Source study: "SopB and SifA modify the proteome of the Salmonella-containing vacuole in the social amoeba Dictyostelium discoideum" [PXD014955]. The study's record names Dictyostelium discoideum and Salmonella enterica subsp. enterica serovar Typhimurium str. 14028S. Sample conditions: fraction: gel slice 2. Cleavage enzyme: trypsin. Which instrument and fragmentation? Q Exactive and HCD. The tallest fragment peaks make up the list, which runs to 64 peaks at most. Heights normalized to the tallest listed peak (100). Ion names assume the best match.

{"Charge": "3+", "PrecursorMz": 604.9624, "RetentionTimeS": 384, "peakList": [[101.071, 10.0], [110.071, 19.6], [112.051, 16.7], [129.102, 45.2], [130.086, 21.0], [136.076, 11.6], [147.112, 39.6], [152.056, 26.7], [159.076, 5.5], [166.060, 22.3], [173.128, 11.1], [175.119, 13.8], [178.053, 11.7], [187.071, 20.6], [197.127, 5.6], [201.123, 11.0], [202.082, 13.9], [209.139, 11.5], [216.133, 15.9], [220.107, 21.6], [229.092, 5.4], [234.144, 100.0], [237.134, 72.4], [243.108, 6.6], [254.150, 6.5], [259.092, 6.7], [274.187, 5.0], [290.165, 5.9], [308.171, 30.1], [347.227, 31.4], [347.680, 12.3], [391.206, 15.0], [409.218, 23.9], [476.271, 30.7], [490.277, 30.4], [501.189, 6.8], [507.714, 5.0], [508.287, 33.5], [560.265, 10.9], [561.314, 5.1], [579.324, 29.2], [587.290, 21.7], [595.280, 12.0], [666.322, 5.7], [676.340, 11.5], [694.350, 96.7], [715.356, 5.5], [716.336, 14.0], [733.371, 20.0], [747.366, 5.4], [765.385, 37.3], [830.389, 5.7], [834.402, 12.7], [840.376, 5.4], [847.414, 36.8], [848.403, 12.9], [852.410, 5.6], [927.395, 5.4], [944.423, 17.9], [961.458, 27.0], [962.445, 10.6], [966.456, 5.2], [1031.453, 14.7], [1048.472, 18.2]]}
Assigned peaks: 147.112: y1, 234.144: y2, 347.227: y3, 476.271: y4, 733.371: y6, 847.414: y7, 961.458: y8, 560.265: y10(2+), 237.134: b2, 308.171: b3, 409.218: b4, 508.287: b5, 579.324: b6, 290.165: b6(2+), 694.350: b7, 347.680: b7(2+), 765.385: b8, 966.456: b10, 129.102: y1-H2O, 130.086: y1-NH3, 216.133: y2-H2O, 715.356: y6-H2O, 830.389: y7-NH3, 944.423: y8-NH3, 1031.453: y9-NH3, 848.403: y16-H2O(2+), 391.206: b4-H2O, 490.277: b5-H2O, 561.314: b6-H2O, 676.340: b7-H2O, 834.402: b9-H2O, 209.139: a2, 159.076: internal-AS, 173.128: internal-TV-CO, 187.071: internal-AD, 201.123: internal-TV, 202.082: internal-SN, 229.092: internal-NN, 243.108: internal-NQ, 259.092: internal-EE, 501.189: internal-NQEE, 101.071: imm. Q, 110.071: imm. H
Matches:
- VHATVADASNNQEEISK: near certain, 99%
PTMs: none
Elemental formula: C74H121N23O30
Mass error: +0.2 ppm
Matched intensity: 80%
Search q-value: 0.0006
Protein: Ubiquitin domain-containing protein (DDB_G0269462, Q55DZ2)
Position in protein: 1127-1143
Organism: Dictyostelium discoideum
Measured neutral mass: 1811.865 Da
Residues the ladder does not order: V1-H2, Q12-E13